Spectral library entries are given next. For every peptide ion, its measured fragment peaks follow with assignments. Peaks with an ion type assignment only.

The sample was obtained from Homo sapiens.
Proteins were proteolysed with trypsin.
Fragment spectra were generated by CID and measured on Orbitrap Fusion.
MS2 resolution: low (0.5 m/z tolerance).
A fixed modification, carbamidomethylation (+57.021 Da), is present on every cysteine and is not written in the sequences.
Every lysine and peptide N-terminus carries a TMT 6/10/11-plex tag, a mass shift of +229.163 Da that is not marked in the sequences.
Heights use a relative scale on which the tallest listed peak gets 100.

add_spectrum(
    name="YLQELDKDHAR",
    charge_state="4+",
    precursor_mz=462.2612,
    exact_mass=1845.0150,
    peakList=[(763.96, 21, "b4 13C"), (762.98, 42, "b4"), (634.92, 9, "b3 13C"), (633.98, 24, "b3"), (606.39, 42, "y8++"), (541.89, 50, "y7++"), (506.89, 9, "b2 13C"), (505.93, 32, "b2"), (497.83, 8, "y4"), (485.38, 100, "y6++"), (427.96, 9, "y5++"), (392.91, 7, "b1"), (381.89, 11, "b4++"), (323.99, 9, "y6+++"), (285.59, 11, "y5+++")]
)
Posterior probability: 99%

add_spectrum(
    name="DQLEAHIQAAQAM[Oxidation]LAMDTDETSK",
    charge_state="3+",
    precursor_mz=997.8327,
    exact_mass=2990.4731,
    peakList=[(1227.14, 41, "y9 13C"), (1226.19, 81, "y9"), (1156.06, 57, "y8 13C"), (1155.13, 83, "y8"), (1041.58, 51, "b17++"), (1025.04, 62, "y7 13C"), (1024.06, 88, "y7"), (984.58, 40, "b16++"), (918.53, 100, "b15++"), (909.05, 68, "y6"), (883.49, 76, "b14++"), (826.47, 60, "b13++"), (786.05, 39, "b5"), (753.42, 88, "b12++"), (717.45, 35, "b11++"), (692.93, 31, "y4"), (617.93, 32, "b9++"), (582.40, 33, "b8++")]
)
Posterior probability: 99%

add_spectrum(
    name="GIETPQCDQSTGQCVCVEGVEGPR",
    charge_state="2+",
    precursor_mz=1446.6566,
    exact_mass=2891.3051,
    peakList=[(1891.50, 9, "b15 13C"), (1890.53, 9, "b15"), (1878.59, 8, "y17 13C"), (1877.49, 8, "y17"), (1763.50, 54, "y16 13C"), (1762.48, 63, "y16"), (1746.43, 29, "y16-NH3 13C"), (1745.37, 35, "y16-NH3"), (1744.43, 11, "y16-H2O"), (1635.44, 11, "y15 13C"), (1634.36, 14, "y15"), (1631.42, 8, "b13"), (1548.30, 13, "y14 13C"), (1547.37, 17, "y14"), (1503.31, 9, "b12"), (1430.21, 6, "b11-NH3 13C"), (1429.31, 16, "b11-NH3"), (1428.24, 8, "b11-H2O or y13-H2O"), (1345.22, 11, "b10"), (1294.32, 7, "y23-H2O++"), (1262.15, 10, "y11 13C"), (1261.14, 14, "y11"), (1259.30, 10, "b9 13C"), (1258.23, 11, "b9"), (1131.13, 56, "b8 13C"), (1130.12, 100, "b8"), (1113.06, 7, "b8-NH3"), (1112.13, 6, "b8-H2O"), (1101.14, 9, "y10"), (1002.99, 9, "y9 13C"), (1002.02, 24, "y9"), (855.08, 8, "b6"), (742.90, 10, "y7"), (630.89, 7, "b4 13C"), (629.95, 29, "b4"), (614.86, 7, "y6 13C"), (613.86, 22, "y6"), (601.94, 8, "a4"), (528.90, 22, "b3")]
)
Posterior probability: 99%

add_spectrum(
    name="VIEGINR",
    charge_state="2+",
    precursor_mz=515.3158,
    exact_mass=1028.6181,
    peakList=[(856.04, 27, "b6 13C"), (855.06, 52, "b6"), (742.00, 26, "b5 13C"), (741.04, 59, "b5"), (702.00, 23, "y6 13C"), (700.91, 72, "y6"), (627.97, 33, "b4"), (588.79, 7, "y5 13C"), (587.85, 22, "y5"), (571.94, 24, "b3 13C"), (570.99, 79, "b3"), (505.93, 41, "precursor-H2O++"), (458.86, 100, "y4"), (442.83, 7, "b2 13C"), (441.96, 23, "b2"), (328.94, 31, "b1"), (300.97, 17, "a1"), (271.88, 7, "y2-NH3"), (229.98, 23, "y4++")]
)
Posterior probability: 95%